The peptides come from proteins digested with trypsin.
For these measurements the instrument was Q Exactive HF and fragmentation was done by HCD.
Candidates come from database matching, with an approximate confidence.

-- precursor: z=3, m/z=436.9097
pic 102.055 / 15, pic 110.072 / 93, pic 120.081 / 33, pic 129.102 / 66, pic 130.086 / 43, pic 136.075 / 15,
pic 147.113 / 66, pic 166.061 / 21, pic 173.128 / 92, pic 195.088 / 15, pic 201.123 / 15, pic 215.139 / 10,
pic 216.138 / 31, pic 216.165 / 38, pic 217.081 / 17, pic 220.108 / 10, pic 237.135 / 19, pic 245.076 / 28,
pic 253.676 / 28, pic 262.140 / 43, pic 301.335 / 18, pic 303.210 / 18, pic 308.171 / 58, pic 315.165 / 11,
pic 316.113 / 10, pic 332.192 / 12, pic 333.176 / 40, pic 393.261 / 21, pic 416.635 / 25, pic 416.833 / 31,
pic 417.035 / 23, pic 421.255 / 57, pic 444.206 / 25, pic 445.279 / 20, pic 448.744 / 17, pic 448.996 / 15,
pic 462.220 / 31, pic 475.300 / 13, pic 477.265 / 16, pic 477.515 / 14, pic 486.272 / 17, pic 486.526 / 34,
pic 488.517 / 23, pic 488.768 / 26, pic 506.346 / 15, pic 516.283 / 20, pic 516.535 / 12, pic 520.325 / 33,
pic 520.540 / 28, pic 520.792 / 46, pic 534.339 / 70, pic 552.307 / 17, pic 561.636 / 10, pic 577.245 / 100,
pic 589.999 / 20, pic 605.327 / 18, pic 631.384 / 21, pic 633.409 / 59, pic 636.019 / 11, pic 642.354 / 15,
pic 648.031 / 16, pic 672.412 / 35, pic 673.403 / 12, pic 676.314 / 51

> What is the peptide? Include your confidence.
1. LGHILVVDEADK (confident)

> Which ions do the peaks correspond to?
y5+ (577.245); imm(H) (110.072); b5+ (534.339); y1-H2O+ (129.102); y1+ (147.113); b6+ (633.409); b3+ (308.171); b4+ (421.255); y6+ (676.314); y2+ (262.140); y1-NH3+ (130.086); y3+ (333.176); y4+ (462.220); internal-DE (245.076); y4-H2O+ (444.206); a4+ (393.261); internal-DE-CO (217.081); internal-GH (195.088); a5+ (506.346); imm(E) (102.055); y3-H2O+ (315.165); internal-DEA (316.113)